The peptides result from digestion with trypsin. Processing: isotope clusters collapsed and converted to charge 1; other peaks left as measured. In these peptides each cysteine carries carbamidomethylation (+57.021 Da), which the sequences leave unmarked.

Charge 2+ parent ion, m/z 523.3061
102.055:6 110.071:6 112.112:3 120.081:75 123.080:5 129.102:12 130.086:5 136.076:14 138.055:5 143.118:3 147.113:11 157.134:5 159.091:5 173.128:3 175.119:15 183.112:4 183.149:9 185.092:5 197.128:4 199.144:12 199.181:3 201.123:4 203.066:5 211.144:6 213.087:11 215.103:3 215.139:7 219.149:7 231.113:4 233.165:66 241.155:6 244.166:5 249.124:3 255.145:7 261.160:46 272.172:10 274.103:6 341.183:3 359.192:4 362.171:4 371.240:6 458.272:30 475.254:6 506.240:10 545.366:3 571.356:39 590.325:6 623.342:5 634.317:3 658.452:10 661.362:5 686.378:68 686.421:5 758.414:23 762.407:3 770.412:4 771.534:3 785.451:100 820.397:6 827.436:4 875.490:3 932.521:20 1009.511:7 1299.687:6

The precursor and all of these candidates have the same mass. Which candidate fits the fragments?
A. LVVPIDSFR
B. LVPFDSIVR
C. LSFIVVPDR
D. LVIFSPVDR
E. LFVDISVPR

E
b and y ions matched: 2 for A, 2 for B, 3 for C, 2 for D and 10 for E.

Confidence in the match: 99%
Labelled peaks: 120.081 imm F, 173.128 internal-IS-CO, 175.119 y1+, 183.112 internal-IS-H2O, 197.128 internal-VP, 201.123 internal-IS, 215.103 internal-VD, 233.165 a2+, 255.145 y2-NH3+, 261.160 b2+, 272.172 y2+, 362.171 internal-FVD, 371.240 y3+, 458.272 y4+, 475.254 b4+, 571.356 y5+, 686.378 y6+, 785.451 y7+, 932.521 y8+